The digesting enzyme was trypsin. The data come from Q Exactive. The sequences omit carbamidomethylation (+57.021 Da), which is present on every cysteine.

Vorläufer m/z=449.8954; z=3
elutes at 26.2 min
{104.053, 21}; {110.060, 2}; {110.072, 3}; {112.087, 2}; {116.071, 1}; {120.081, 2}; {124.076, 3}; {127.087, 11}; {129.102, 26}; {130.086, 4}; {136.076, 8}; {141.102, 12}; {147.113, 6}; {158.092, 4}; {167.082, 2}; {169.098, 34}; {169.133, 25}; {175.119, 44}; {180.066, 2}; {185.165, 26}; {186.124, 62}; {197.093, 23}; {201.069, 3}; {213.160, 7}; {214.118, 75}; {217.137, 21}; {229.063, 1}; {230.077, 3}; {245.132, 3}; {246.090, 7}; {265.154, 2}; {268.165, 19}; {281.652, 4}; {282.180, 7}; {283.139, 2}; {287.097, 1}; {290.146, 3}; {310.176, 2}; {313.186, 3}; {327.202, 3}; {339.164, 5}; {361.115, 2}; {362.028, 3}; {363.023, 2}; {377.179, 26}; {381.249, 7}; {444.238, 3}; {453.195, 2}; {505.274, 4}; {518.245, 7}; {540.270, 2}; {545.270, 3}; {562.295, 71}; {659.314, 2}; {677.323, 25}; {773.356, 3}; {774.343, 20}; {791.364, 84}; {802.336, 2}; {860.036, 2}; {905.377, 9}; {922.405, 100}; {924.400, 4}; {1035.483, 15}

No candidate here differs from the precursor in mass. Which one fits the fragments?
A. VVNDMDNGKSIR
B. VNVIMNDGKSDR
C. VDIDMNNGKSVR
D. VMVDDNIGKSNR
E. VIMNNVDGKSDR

Option: B; peptide: VNVIMNDGKSDR. b and y ions matched in the spectrum: 4 for A, 14 for B, 2 for C, 1 for D and 9 for E.

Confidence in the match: secure
Ion assignments: 922.405 y(8), 791.364 y(7), 214.118 b(2), 562.295 y(5), 186.124 a(2), 175.119 y(1), 377.179 y(3), 185.165 int(VI-CO), 677.323 y(6), 197.093 b(2)-NH3, 217.137 int(IM-CO), 104.053 M immonium, 774.343 y(7)-NH3, 1035.483 y(9), 905.377 y(8)-NH3, 246.090 int(MN), 518.245 y(9) 2+, 213.160 int(VI), 339.164 y(6) 2+, 281.652 y(5) 2+, 505.274 y(4), 158.092 y(1)-NH3, 545.270 y(5)-NH3, 327.202 int(NVI), 230.077 int(ND), 290.146 y(2), 313.186 b(3), 773.356 y(7)-H2O, 245.132 int(IM), 361.115 int(MND), 659.314 y(6)-H2O, 112.087 R-NH3 immonium, 453.195 y(8)-NH3 2+, 287.097 int(NDG)